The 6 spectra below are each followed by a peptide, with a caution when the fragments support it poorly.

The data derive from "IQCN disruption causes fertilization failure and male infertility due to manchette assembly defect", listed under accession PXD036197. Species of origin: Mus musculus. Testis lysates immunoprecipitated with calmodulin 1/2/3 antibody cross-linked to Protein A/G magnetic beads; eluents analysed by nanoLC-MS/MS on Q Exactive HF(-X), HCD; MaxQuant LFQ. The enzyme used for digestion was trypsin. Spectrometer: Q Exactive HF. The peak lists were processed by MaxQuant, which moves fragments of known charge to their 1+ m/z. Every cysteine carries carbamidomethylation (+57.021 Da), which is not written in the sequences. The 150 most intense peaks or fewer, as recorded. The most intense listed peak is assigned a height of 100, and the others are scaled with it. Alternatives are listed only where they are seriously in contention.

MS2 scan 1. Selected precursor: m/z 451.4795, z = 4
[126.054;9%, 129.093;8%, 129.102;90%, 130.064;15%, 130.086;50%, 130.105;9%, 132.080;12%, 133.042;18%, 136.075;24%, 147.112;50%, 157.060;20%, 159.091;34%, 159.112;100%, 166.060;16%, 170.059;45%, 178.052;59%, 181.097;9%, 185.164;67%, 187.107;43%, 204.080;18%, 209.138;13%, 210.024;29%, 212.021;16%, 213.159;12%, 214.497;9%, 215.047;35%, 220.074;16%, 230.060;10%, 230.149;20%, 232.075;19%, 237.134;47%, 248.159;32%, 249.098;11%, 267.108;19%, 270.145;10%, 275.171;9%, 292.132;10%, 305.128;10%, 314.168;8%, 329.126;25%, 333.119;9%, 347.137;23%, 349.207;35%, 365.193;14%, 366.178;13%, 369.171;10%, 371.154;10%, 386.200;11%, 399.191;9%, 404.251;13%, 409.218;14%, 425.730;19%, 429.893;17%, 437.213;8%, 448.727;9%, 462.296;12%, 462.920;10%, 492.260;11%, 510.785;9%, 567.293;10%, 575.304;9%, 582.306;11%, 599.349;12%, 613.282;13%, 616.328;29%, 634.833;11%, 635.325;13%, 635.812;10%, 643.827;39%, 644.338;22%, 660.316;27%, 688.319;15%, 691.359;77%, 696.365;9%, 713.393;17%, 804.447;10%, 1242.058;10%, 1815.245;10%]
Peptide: ACSVVHEGLHNHLTTK
How sure: 99%
Alternatives: none
Bonds covered: 11 of 15
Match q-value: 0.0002
Neutral mass: 1801.889 Da
Cleavage: one end was not made by the enzyme
Assignments:
- y1-H2O, 129.102
- y1-NH3, 130.086
- y1-H2O iso1, 130.105
- C(cam) immonium, 133.042
- y1, 147.112
- a2, 204.080
- y2-H2O, 230.149
- b2, 232.075
- y2, 248.159
- internal CSV-H2O, 329.126
- internal CSV, 347.137
- y3, 349.207
- internal LHN, 365.193
- internal VHE, 366.178
- y7++, 425.730
- internal HEGL, 437.213
- y4, 462.296
- y9++, 510.785
- y10++, 575.304
- y5, 599.349
- y11-H2O++, 634.833
- y11-NH3++, 635.325
- y11++, 643.827
- y6-NH3, 696.365
- y6, 713.393

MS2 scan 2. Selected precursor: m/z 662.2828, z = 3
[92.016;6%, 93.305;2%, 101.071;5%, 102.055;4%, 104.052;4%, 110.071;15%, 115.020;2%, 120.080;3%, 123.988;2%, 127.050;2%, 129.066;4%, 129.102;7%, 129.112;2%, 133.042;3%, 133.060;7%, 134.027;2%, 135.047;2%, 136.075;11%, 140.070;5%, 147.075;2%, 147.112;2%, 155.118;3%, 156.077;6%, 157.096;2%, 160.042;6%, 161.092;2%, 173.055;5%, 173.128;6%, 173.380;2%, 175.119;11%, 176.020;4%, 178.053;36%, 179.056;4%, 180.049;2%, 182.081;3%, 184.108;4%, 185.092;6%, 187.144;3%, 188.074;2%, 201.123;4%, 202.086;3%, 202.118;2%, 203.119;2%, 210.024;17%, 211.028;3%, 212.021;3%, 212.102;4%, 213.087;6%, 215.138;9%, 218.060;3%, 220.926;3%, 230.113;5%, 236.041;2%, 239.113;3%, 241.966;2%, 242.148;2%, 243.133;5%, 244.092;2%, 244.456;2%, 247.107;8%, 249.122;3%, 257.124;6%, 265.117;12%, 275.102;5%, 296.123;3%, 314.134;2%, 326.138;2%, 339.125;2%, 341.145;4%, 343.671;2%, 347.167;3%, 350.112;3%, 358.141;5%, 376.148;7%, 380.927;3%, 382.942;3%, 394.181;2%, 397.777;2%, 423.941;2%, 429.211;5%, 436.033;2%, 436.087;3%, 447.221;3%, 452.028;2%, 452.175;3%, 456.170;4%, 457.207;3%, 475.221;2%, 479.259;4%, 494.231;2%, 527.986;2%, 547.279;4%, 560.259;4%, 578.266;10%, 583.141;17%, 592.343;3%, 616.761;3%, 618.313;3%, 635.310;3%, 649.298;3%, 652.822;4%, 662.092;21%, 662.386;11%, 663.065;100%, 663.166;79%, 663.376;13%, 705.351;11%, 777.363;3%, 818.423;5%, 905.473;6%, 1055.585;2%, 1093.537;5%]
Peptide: EYTVMEPDQDGAAPSHTH
How sure: 90%
Alternatives: none
Bonds covered: 7 of 17
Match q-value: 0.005
Neutral mass: 1983.827 Da
Cleavage: one end was not made by the enzyme
Assignments:
- Q immonium, 101.071
- a1, 102.055
- M immonium, 104.052
- H immonium, 110.071
- y2++, 129.066
- Y immonium, 136.075
- y1, 156.077
- y2-H2O, 239.113
- internal DGA, 244.092
- y2, 257.124
- a2, 265.117
- b2-H2O, 275.102
- internal PDQ, 341.145
- internal MEP, 358.141
- b3-H2O, 376.148
- y3, 394.181
- internal PDQD, 456.170
- internal VMEP, 457.207
- b4-H2O, 475.221
- y5-H2O, 560.259
- y5, 578.266
- y12++, 616.761
- y6, 649.298
- y8, 777.363

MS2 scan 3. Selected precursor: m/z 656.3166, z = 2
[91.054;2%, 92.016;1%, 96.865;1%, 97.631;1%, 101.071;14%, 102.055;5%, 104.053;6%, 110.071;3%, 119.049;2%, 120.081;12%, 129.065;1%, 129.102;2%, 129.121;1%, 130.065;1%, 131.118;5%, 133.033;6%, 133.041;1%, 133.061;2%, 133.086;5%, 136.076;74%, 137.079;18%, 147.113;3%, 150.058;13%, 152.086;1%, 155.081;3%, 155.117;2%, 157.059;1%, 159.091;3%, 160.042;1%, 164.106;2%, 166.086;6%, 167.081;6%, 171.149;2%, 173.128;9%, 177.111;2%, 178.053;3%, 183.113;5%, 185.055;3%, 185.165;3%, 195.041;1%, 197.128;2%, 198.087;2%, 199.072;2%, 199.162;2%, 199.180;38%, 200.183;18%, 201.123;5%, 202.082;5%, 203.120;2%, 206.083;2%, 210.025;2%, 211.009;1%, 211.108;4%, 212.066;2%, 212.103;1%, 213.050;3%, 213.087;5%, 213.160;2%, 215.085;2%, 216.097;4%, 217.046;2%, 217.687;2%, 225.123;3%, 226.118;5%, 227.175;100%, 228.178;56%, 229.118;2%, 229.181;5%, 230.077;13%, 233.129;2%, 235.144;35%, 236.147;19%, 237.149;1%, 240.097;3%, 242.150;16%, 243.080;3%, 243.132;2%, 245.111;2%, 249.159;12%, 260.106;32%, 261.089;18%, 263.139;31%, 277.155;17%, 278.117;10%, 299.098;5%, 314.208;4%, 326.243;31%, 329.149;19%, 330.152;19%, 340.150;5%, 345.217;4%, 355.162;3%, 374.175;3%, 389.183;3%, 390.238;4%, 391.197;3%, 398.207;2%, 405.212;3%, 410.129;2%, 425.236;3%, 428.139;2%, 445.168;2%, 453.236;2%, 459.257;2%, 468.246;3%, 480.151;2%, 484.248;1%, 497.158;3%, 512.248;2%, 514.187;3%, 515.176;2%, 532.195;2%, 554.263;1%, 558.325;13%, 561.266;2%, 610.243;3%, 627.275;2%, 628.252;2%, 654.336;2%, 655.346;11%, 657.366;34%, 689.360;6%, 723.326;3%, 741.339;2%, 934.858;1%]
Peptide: DNSQSILYLQM
How sure: 90%
Alternatives: none
Bonds covered: 7 of 10
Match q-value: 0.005
Neutral mass: 1310.619 Da
Cleavage: one end was not made by the enzyme
Assignments:
- Q immonium, 101.071
- M immonium, 104.053
- Y immonium, 136.076
- Y immonium iso1, 137.079
- y1, 150.058
- a2, 202.082
- b2-H2O, 212.066
- b2-NH3, 213.050
- b2, 230.077
- y2-H2O, 260.106
- y2-NH3, 261.089
- y2, 278.117
- b3-H2O, 299.098
- internal SIL, 314.208
- y3-NH3, 374.175
- internal ILY, 390.238
- y3, 391.197
- internal YLQ, 405.212
- b4-NH3, 428.139
- b4, 445.168
- b5-H2O, 514.187
- b5-NH3, 515.176
- b5, 532.195
- y4, 554.263
- b6-H2O, 627.275
- b6-NH3, 628.252
- b7-NH3, 741.339

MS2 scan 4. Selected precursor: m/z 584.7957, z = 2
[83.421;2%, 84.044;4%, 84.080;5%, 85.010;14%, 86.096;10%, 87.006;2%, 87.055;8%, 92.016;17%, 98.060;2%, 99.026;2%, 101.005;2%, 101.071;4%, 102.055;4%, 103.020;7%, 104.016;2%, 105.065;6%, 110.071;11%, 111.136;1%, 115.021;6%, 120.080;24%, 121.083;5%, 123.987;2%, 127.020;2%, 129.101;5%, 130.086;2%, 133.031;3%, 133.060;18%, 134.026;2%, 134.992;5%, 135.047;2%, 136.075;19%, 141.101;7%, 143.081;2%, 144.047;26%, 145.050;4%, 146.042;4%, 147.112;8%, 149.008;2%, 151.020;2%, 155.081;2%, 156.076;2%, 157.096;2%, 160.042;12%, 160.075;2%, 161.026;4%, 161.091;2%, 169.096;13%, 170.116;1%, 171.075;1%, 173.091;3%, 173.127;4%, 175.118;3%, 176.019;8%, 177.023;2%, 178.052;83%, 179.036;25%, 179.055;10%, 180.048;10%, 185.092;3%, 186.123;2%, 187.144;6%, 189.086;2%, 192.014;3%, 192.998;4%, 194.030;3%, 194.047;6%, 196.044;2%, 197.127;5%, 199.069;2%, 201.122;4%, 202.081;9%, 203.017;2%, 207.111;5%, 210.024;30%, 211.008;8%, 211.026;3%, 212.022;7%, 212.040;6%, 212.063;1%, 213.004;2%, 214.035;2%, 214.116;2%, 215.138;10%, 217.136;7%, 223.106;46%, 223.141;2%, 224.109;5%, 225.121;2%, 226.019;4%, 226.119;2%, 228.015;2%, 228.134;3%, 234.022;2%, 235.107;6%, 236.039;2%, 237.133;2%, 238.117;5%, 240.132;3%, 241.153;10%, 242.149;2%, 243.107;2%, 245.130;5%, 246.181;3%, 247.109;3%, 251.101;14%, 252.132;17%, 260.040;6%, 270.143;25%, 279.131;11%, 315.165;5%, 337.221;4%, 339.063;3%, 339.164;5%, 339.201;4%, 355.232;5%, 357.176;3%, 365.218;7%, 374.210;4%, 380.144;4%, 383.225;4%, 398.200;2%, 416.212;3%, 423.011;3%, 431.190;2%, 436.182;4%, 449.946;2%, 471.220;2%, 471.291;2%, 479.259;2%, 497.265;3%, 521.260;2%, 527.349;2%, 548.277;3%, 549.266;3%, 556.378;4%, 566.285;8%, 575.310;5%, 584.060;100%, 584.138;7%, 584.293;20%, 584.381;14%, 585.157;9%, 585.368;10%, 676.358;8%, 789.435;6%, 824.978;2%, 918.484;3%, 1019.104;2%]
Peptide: SYEITSQNVK
How sure: 80%
Alternatives: other (confidence 20%)
Neutral mass: 1167.577 Da
Assignments:
- E-H2O immonium, 84.044
- K-NH3 immonium, 84.080
- L/I immonium, 86.096
- N immonium, 87.055
- Q immonium, 101.071
- E immonium, 102.055
- y1-H2O, 129.101
- y1-NH3, 130.086
- Y immonium, 136.075
- y1, 147.112
- a2, 223.106
- a2 iso1, 224.109
- y2, 246.181
- b2, 251.101
- b3, 380.144
- y5, 575.310
- y6, 676.358
- y7, 789.435
- y8, 918.484

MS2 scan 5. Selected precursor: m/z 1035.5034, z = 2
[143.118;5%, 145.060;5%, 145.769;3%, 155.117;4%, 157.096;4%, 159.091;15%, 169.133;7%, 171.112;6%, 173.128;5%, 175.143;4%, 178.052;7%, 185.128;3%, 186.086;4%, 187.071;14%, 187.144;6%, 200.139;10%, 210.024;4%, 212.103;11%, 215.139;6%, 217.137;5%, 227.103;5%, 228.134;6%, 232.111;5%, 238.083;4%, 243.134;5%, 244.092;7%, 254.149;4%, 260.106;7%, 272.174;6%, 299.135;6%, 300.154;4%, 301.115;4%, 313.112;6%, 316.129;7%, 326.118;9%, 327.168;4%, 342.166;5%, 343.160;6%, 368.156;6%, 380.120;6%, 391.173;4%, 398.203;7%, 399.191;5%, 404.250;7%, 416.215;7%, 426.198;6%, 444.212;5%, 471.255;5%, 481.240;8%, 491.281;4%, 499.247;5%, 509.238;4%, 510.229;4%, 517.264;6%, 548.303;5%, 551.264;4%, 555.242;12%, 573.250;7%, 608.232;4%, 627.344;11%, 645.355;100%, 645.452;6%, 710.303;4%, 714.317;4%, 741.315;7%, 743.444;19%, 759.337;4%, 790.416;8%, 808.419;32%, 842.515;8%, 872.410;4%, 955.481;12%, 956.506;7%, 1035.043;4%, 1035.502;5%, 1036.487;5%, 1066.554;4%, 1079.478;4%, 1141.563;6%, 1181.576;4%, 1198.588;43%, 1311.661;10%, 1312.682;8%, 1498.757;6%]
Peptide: SGQ(deam)GLEWIGWFYPGSGSIK
How sure: 95%
Alternatives: none
Bonds covered: 12 of 18
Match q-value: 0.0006
Neutral mass: 2068.992 Da
Assignments:
- internal GL-CO, 143.118
- b2, 145.060
- W immonium, 159.091
- internal GL, 171.112
- internal GQ(deam), 187.071
- internal LE-CO, 215.139
- internal LE, 243.134
- internal GQ(deam)G, 244.092
- internal PGSG, 299.135
- internal Q(deam)GL, 300.154
- b4-H2O, 313.112
- internal EW, 316.129
- internal GWF, 391.173
- y4, 404.250
- a5, 416.215
- b5-H2O, 426.198
- b5, 444.212
- y5, 491.281
- internal PGSGSI, 499.247
- y6, 548.303
- b6-H2O, 555.242
- b6, 573.250
- y7-H2O, 627.344
- y7, 645.355
- b7-H2O, 741.315
- b7, 759.337
- y8-H2O, 790.416
- y8, 808.419
- b8, 872.410
- y9, 955.481
- precursor++, 1035.502
- y10, 1141.563
- y11, 1198.588
- y12, 1311.661

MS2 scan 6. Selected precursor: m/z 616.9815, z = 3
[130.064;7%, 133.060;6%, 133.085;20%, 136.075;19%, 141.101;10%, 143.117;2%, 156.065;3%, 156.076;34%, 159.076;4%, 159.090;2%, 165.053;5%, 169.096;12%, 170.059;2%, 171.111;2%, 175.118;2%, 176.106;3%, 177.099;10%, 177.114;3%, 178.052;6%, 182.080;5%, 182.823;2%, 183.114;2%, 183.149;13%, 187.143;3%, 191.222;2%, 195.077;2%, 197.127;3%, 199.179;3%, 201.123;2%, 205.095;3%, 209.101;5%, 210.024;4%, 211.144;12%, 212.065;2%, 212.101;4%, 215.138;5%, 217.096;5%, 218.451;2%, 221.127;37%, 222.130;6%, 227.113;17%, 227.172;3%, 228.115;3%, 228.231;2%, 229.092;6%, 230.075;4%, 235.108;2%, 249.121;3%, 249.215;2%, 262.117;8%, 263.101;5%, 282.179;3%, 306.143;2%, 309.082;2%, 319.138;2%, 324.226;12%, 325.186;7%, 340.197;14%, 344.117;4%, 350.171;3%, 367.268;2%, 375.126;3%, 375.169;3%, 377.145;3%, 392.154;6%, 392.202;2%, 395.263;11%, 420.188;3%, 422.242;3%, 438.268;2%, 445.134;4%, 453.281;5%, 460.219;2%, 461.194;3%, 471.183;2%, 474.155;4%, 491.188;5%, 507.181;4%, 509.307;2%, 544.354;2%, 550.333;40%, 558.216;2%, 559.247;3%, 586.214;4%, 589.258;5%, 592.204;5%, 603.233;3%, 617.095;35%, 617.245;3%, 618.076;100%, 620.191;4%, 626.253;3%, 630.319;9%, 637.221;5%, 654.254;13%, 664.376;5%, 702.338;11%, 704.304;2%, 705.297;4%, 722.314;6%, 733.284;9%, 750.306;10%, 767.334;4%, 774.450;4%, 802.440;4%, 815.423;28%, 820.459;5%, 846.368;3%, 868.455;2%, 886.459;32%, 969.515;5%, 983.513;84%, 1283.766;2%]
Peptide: FDNNYLITGFNPILAH
How sure: 99%
Alternatives: none
Bonds covered: 12 of 15
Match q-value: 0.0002
Neutral mass: 1847.923 Da
Cleavage: one end was not made by the enzyme
Assignments:
- Y immonium, 136.075
- y1, 156.076
- y2-H2O, 209.101
- y2, 227.113
- y2 iso1, 228.115
- a2, 235.108
- b2, 263.101
- internal TGF, 306.143
- internal GFN, 319.138
- internal PIL, 324.226
- internal NPI, 325.186
- y3, 340.197
- internal DNN, 344.117
- b3, 377.145
- internal NNY, 392.154
- internal PILA, 395.263
- internal TGFN, 420.188
- internal NPIL, 438.268
- y4, 453.281
- b4-NH3, 474.155
- b4, 491.188
- internal DNNY, 507.181
- y5, 550.333
- a5, 626.253
- b5-NH3, 637.221
- b5, 654.254
- y6, 664.376
- b6-NH3, 750.306
- b6, 767.334
- y9, 969.515